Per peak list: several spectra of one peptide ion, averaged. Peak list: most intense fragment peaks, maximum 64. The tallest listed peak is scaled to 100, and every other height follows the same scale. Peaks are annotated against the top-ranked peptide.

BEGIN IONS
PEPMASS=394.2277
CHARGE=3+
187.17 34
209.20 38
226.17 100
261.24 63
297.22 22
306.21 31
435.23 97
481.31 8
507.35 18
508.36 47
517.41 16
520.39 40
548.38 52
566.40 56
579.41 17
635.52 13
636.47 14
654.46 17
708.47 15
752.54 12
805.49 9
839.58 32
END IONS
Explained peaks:
y2: 261.24
y6-NH3: 636.47
y7: 752.54
y8: 839.58
Sequence: VLESVHIAANK [90%]
Intensity explained: 16%

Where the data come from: Species of origin: Zea mays. Which fragmentation method? HCD. MS2 resolution: low (0.5 m/z tolerance).